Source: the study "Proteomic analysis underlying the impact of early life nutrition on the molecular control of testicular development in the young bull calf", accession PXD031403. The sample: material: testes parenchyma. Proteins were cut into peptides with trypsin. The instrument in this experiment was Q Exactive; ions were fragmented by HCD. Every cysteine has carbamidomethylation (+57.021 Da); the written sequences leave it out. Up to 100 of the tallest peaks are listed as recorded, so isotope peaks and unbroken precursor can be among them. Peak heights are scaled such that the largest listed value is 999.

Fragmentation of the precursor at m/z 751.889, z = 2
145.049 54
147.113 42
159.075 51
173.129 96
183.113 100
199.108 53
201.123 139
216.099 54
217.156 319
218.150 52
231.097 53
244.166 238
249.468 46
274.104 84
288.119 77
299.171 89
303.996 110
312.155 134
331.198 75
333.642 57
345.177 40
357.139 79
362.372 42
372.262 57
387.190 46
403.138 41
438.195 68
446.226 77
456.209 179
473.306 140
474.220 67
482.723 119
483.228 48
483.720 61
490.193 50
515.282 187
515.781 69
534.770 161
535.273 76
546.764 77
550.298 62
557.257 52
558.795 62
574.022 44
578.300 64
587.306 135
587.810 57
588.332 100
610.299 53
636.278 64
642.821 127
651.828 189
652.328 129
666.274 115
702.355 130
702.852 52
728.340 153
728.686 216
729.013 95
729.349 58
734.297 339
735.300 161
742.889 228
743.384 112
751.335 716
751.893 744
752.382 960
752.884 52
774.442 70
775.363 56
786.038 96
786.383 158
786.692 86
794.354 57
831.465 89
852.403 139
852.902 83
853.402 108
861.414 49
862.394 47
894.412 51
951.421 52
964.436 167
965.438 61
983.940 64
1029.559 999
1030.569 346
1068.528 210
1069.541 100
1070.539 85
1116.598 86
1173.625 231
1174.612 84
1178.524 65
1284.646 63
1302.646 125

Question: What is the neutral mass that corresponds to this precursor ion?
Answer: M = (m/z − 1.00728) × 2 = 1501.763 Da.

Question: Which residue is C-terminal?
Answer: Lysine [K].

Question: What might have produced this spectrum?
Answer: VTEGSPTGSVDTKPK (high, 99%)

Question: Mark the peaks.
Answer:
147.11  y1 +K
244.17  y2 +P
372.26  y3 +K
473.31  y4 +T
588.33  y5 +D
774.44  y7 +SV
831.47  y8 +G
1029.56  y10 +PT
515.28  y10^2
1116.60  y11 +S
558.80  y11^2
1173.63  y12 +G
587.31  y12^2
1302.65  y13 +E
651.83  y13^2
702.36  y14^2 +T
201.12  b2 +VT
387.19  b4 +EG
474.22  b5 +S
578.30  y12-H2O^2
1284.65  y13-H2O
642.82  y13-H2O^2
183.11  b2-H2O
312.16  b3-H2O
456.21  b5-H2O
173.13  a2
446.23  a5
742.89  precursor-H2O^2
751.89  precursor^2
159.08  internal-TG
199.11  internal-PT
231.10  internal-TE
274.10  internal-EGS
288.12  internal-TEG
345.18  internal-DTK
557.26  internal-PTGSVD
515.78  y10^2 M+1
587.81  y12^2 M+1
652.33  y13^2 M+1
702.85  y14^2 M+1
743.38  precursor-H2O^2 M+1
1030.57  y10 M+1

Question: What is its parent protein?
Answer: Junctional sarcoplasmic reticulum protein 1 (JSRP1, Q2YDF7), residues 58 to 72.

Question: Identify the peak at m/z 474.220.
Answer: The annotation at m/z 474.220 is b5, which stands for the first 5 residues (VTEGS), charge 1+.